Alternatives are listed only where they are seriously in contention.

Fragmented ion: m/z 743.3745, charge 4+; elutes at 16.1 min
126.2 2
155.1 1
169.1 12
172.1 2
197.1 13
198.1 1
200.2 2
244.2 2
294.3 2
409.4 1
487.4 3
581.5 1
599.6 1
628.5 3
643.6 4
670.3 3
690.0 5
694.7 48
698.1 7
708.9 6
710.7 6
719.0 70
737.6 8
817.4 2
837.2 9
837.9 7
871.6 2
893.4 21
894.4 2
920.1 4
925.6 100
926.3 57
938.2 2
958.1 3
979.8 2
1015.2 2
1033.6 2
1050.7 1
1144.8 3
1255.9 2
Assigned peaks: 487.4 (y4), 708.9 (y14^2+), 837.9 (y16^2+), 837.2 (y24^3+), 893.4 (y26^3+), 958.1 (y28^3+), 197.1 (b2), 719.0 (b22^3+), 694.7 (y20-H2O^3+), 737.6 (y21-H2O^3+), 169.1 (a2), 628.5 (a7)
ID: VPPPAPPSKPKEAEEGPTGASESQDSPRK
Est. probability: 90%
Modified residues: none
Chemical formula: C127H204N36O46
Theoretical neutral mass: 2969.4730 Da
Precursor mass error: -1.4 ppm
Protein match: SH3 and PX domain-containing protein 2A (SH3PXD2A, Q5TCZ1)
Location: 522-550
Taxon: Homo sapiens
Observed mass: 2969.469 Da
Order taken from the database: P4-A5, P6-A13, G16-E22, S23-D25, S26-K29

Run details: The sample under study is from Homo sapiens. The sample: strain: MDA-MB-231; material: cell lysate; treatment: plated on fibrillar type I collagen; time: 90 min on collagen; extract: anti-GFP immunoprecipitation (GFP-Trap), on-bead digest. The digest was prepared with trypsin. Instrument: Orbitrap Fusion; fragmentation: HCD. MS2 resolution: low (0.5 m/z tolerance).